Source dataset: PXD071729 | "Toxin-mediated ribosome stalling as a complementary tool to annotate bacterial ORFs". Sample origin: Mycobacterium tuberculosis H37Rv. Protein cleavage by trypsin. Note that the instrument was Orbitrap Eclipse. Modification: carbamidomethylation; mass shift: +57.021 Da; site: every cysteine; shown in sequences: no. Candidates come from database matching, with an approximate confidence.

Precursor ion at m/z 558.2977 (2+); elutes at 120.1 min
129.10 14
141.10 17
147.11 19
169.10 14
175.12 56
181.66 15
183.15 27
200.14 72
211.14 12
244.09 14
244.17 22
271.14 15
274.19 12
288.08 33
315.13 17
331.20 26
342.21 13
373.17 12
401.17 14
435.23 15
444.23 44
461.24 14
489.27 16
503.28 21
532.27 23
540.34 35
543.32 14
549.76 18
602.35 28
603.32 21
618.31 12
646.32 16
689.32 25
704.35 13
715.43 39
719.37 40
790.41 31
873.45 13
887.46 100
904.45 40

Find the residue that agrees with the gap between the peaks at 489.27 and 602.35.
Here the gap is 113.08, a match for leucine or isoleucine (L/I) with its residue mass of 113.08.

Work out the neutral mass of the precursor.
1114.581 Da, calculated as (m/z − 1.00728) × 2.

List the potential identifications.
* DGDIIISAPSK, high, 90%

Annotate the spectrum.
{"y7": 715.43, "b3": 288.08, "y6": 602.35, "y3": 331.20, "y1": 147.11, "y5": 489.27, "y1-H2O": 129.10, "b4": 401.17, "a4": 373.17}

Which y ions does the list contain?
y1, y3, y5, y6 and y7.